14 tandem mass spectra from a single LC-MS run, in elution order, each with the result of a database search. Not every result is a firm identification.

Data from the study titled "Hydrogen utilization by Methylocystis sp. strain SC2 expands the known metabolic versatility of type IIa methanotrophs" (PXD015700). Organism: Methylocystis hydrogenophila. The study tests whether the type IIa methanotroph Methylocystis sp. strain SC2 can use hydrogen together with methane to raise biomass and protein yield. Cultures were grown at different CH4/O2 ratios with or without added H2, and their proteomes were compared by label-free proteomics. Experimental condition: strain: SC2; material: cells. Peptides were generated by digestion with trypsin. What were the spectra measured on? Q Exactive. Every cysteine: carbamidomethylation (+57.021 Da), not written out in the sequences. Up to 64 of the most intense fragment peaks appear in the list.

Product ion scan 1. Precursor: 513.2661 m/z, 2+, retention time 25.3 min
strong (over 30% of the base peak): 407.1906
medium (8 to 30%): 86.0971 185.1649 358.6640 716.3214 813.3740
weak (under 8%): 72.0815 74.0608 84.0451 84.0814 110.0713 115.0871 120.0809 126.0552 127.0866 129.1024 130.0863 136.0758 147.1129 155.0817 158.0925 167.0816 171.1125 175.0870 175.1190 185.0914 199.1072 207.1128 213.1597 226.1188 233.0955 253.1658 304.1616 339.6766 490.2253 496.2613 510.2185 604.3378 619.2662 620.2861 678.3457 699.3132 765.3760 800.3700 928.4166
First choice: IVPPEGEER
Confidence in the match: fairly high, 95%
Backbone bonds with an ion: 6 of 8 | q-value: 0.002
Peak assignments: 175.1190 y1 +R; 304.1616 y2 +E; 490.2253 y4 +GE; 619.2662 y5 +E; 716.3214 y6 +P; 358.6640 y6^2+; 813.3740 y7 +P; 407.1906 y7^2+; 213.1597 b2 +IV; 158.0925 y1-NH3; 185.1649 a2; 510.2185 internal-PPEGE; 72.0815 V immonium; 84.0451 E-H2O immonium; 86.0971 L/I immonium

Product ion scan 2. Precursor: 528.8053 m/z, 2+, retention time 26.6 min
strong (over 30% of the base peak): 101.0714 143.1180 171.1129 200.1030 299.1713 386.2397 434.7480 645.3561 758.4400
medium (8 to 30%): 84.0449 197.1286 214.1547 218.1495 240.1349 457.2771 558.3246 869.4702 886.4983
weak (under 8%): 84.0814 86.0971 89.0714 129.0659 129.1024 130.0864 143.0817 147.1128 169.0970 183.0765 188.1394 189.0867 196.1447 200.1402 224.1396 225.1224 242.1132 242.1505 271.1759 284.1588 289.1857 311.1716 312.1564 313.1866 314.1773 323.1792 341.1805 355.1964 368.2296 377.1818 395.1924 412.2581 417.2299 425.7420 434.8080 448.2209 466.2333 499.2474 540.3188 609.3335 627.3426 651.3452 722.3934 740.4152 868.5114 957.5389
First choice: unidentified

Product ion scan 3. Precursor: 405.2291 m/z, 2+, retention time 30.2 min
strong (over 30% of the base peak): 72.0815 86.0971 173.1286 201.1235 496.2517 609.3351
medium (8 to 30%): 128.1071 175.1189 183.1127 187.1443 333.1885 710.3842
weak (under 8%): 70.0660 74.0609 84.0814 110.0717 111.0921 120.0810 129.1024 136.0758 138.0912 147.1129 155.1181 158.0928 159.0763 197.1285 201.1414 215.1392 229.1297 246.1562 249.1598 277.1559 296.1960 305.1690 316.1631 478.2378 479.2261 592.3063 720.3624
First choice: VTIYSAR
Confidence in the match: fairly high, 90%
Backbone bonds with an ion: 6 of 6
Peak assignments: 175.1189 y1 +R; 246.1562 y2 +A; 333.1885 y3 +S; 496.2517 y4 +Y; 609.3351 y5 +I; 305.1690 y5^2+; 710.3842 y6 +T; 201.1235 b2 +VT; 158.0928 y1-NH3; 229.1297 y2-NH3; 316.1631 y3-NH3; 478.2378 y4-H2O; 479.2261 y4-NH3; 592.3063 y5-NH3; 183.1127 b2-H2O; 296.1960 b3-H2O; 173.1286 a2; 159.0763 internal-SA; 187.1443 internal-TI-CO; 197.1285 internal-TI-H2O; 215.1392 internal-TI; 249.1598 internal-IY-CO; 277.1559 internal-IY; 72.0815 V immonium; 74.0609 T immonium; 86.0971 L/I immonium; 136.0758 Y immonium

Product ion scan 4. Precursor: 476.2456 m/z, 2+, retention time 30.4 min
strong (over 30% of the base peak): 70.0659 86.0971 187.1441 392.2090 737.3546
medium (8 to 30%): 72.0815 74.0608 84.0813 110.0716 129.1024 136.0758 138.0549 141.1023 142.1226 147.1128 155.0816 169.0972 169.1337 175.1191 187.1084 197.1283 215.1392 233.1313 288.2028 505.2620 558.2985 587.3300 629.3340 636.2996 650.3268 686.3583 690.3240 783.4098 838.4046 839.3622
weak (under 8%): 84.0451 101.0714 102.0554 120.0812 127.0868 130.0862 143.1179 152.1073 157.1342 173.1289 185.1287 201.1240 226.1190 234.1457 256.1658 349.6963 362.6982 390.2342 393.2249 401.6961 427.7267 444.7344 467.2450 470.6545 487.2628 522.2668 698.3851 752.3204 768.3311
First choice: LTSGAEFAR
Confidence in the match: fairly high, 85%
Backbone bonds with an ion: 6 of 8 | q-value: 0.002
Peak assignments: 175.1191 y1 +R; 393.2249 y3 +FA; 522.2668 y4 +E; 650.3268 y6 +GA; 737.3546 y7 +S; 838.4046 y8 +T; 215.1392 b2 +LT; 197.1283 b2-H2O; 187.1441 a2; 467.2450 parent-H2O^2+; 74.0608 T immonium; 84.0451 E-H2O immonium; 86.0971 L/I immonium; 102.0554 E immonium; 120.0812 F immonium

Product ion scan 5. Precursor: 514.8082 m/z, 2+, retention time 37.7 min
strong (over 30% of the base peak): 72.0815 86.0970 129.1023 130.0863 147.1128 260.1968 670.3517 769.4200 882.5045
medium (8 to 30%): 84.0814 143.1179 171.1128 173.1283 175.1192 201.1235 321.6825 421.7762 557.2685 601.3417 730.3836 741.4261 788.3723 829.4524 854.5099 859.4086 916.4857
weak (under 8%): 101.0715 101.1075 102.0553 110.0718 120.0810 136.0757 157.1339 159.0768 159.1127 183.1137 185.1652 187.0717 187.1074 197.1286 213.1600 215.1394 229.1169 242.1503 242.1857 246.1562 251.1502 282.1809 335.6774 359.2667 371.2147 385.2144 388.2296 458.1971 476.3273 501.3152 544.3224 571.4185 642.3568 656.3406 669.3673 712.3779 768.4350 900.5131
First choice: SLSPRDLIK
Confidence in the match: medium, 70%
Peak assignments: 147.1128 y1 +K; 260.1968 y2 +I; 201.1235 b2 +SL; 656.3406 b6; 769.4200 b7 +L; 882.5045 b8 +I; 129.1023 y1-H2O; 130.0863 y1-NH3; 242.1857 y2-H2O; 183.1137 b2-H2O; 173.1283 a2; 741.4261 a7; 854.5099 a8; 229.1169 internal-DL; 84.0814 K-NH3 immonium; 86.0970 L/I immonium; 101.1075 K immonium

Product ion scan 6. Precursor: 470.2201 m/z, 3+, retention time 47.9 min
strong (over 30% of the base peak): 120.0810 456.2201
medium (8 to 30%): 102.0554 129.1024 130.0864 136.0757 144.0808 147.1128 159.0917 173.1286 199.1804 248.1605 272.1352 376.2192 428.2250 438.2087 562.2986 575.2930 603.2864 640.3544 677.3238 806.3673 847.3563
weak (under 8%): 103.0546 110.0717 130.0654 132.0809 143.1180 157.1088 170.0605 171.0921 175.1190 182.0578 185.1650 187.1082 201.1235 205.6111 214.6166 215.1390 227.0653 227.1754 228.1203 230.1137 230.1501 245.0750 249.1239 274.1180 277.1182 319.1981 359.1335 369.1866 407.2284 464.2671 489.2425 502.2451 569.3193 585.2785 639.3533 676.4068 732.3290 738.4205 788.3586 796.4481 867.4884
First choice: unidentified

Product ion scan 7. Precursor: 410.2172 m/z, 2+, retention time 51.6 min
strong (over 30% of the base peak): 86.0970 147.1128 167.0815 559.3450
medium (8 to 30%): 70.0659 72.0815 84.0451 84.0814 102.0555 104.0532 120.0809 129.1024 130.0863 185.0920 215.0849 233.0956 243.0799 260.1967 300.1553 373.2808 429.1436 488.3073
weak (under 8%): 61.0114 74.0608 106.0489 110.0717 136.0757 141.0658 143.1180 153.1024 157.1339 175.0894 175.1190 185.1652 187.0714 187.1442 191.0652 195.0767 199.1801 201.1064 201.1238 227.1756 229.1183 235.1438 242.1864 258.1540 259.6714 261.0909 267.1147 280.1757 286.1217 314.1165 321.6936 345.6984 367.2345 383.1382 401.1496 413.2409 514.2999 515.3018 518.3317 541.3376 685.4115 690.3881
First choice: EMADILK
Confidence in the match: fairly high, 95%
Backbone bonds with an ion: 6 of 6 | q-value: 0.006
Peak assignments: 147.1128 y1 +K; 260.1967 y2 +L; 373.2808 y3 +I; 488.3073 y4 +D; 559.3450 y5 +A; 280.1757 y5^2+; 690.3881 y6 +M; 345.6984 y6^2+; 261.0909 b2 +EM; 129.1024 y1-H2O; 130.0863 y1-NH3; 242.1864 y2-H2O; 541.3376 y5-H2O; 243.0799 b2-H2O; 314.1165 b3-H2O; 429.1436 b4-H2O; 102.0555 a1; 233.0956 a2; 187.0714 internal-AD; 199.1801 internal-IL-CO; 201.1238 internal-DI-CO; 227.1756 internal-IL; 229.1183 internal-DI; 300.1553 internal-ADI; 413.2409 internal-ADIL; 84.0451 E-H2O immonium; 84.0814 K-NH3 immonium; 86.0970 L/I immonium; 104.0532 M immonium

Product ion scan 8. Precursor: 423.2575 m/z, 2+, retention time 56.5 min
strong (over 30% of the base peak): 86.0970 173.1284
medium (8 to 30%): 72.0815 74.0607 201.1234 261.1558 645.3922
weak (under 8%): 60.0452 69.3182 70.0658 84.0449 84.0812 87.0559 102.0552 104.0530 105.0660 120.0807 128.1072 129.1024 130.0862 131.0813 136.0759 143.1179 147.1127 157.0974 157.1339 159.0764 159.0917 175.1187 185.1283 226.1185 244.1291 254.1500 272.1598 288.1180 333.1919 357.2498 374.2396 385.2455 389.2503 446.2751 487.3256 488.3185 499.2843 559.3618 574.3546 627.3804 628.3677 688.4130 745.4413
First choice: TVAINSLK
Confidence in the match: very low, 30%
Next best: TVIANSLK [very low, 20%]
The order of two neighbouring residues is in doubt.
Peak assignments for the leading candidate: 147.1127 y1 +K; 574.3546 y5; 645.3922 y6 +A; 201.1234 b2 +TV; 272.1598 b3 +A; 385.2455 b4 +I; 499.2843 b5 +N; 129.1024 y1-H2O; 130.0862 y1-NH3; 627.3804 y6-H2O; 628.3677 y6-NH3; 254.1500 b3-H2O; 74.0607 a1; 173.1284 a2; 357.2498 a4; 157.1339 internal-AI-CO; 185.1283 internal-AI; 60.0452 S immonium; 72.0815 V immonium; 84.0812 K-NH3 immonium; 86.0970 L/I immonium; 87.0559 N immonium

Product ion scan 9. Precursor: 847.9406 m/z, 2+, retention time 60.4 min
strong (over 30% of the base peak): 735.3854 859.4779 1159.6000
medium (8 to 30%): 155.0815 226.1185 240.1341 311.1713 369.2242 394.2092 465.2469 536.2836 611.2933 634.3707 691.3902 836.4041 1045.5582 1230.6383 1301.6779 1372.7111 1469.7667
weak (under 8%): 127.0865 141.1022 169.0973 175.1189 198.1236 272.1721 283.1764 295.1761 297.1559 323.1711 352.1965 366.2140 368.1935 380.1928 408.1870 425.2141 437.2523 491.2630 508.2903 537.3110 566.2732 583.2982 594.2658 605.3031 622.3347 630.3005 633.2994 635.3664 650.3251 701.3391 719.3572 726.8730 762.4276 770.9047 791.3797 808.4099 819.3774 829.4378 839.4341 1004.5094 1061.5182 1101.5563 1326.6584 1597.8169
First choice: not identified

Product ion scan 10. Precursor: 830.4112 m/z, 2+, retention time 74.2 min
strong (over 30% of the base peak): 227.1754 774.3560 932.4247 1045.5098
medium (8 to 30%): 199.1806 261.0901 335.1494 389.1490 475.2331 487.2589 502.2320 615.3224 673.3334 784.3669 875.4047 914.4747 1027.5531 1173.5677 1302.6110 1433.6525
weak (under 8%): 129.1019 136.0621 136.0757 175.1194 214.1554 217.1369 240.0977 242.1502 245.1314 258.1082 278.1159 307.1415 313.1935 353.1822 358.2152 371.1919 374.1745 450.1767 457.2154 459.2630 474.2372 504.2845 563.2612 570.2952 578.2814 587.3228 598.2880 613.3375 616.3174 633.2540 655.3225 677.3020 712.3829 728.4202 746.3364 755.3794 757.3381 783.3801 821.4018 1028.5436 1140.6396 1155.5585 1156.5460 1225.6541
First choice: not identified

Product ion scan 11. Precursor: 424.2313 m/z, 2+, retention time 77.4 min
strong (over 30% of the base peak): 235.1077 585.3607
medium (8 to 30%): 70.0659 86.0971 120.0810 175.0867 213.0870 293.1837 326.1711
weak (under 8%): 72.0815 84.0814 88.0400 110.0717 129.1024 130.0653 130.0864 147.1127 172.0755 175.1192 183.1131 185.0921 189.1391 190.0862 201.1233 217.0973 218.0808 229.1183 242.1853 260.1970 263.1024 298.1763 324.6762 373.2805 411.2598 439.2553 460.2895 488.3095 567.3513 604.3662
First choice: DFPDLLK
Confidence in the match: fairly high, 90%
Backbone bonds with an ion: 5 of 6 | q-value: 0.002
Peak assignments: 147.1127 y1 +K; 260.1970 y2 +L; 373.2805 y3 +L; 488.3095 y4 +D; 585.3607 y5 +P; 293.1837 y5^2+; 263.1024 b2 +DF; 129.1024 y1-H2O; 130.0864 y1-NH3; 242.1853 y2-H2O; 567.3513 y5-H2O; 88.0400 a1; 235.1077 a2; 185.0921 internal-PD-CO; 201.1233 internal-DL-CO; 213.0870 internal-PD; 229.1183 internal-DL; 326.1711 internal-PDL; 439.2553 internal-PDLL; 70.0659 P immonium; 84.0814 K-NH3 immonium; 86.0971 L/I immonium; 120.0810 F immonium

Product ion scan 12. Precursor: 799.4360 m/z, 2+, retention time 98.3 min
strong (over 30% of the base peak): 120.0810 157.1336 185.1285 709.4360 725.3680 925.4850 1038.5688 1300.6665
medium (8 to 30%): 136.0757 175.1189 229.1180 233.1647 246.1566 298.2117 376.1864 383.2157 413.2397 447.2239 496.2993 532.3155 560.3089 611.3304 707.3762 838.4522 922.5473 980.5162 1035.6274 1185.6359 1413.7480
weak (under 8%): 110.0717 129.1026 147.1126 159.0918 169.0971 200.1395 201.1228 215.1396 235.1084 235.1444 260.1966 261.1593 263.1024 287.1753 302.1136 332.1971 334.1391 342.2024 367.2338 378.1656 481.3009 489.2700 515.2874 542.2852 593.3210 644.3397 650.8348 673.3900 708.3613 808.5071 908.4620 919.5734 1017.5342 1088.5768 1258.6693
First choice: unassigned

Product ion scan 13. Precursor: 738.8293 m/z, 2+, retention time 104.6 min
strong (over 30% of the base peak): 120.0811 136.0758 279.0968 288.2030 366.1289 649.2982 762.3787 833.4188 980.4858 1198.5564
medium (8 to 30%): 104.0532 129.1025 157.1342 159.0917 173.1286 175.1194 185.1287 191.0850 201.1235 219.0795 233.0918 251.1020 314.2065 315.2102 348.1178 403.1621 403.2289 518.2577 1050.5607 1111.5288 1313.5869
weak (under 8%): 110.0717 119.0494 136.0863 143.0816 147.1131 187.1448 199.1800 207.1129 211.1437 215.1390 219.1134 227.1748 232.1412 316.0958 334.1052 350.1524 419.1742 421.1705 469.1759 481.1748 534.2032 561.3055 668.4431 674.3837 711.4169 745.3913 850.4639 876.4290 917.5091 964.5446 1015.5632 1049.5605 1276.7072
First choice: no reliable match

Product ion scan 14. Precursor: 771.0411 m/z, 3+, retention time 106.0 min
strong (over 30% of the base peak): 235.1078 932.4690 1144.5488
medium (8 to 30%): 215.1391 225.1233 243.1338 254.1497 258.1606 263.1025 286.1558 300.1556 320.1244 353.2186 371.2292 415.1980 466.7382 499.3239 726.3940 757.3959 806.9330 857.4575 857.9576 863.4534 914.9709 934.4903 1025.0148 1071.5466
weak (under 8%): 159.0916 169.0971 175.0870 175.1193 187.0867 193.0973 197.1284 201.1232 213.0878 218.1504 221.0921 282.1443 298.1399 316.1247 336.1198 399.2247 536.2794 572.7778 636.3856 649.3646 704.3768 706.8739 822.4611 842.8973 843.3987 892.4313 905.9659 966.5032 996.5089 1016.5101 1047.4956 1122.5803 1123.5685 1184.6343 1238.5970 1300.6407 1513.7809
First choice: none found